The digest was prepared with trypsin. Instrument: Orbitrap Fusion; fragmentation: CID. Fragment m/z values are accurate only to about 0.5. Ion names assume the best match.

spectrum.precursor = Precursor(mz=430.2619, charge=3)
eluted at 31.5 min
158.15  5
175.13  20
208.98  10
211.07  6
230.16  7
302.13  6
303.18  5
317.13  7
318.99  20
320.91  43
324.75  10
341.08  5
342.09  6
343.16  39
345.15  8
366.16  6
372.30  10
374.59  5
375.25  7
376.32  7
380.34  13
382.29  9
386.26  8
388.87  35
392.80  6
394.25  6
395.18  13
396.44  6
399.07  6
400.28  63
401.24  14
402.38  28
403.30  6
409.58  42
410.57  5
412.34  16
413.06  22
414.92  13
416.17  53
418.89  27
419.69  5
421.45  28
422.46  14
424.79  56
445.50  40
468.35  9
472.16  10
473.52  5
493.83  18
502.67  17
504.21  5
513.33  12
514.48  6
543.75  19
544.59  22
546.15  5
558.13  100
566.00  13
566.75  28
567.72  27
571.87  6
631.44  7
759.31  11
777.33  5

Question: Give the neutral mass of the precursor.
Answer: The m/z less the proton mass (1.00728), all multiplied by 3, is 1287.764 Da.

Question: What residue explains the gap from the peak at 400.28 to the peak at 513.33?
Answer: The step is 113.05; leucine or isoleucine (L/I) has residue mass 113.08 and matches it.

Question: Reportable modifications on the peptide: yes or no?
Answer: Yes. To be listed: a TMT 6/10/11-plex tag on the N-terminus.

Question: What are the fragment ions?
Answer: {"y1-17": 158.15, "y1": 175.13, "y5^2+": 320.91, "b3^2+": 324.75, "y3-18": 382.29, "b1": 386.26, "b4^2+": 388.87, "y3": 400.28, "y3 13C": 401.24, "b5^2+": 445.50, "b2-17": 468.35, "b6^2+": 493.83, "y4": 513.33, "b7^2+": 558.13, "b3-17": 631.44}

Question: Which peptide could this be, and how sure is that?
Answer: {"[TMT6plex]-RVYQIPQR": "confident"}

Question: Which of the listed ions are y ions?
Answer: y1, y3, y4 and y5.

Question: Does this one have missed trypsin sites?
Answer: Missed cleavages: 1; C-terminal to R1.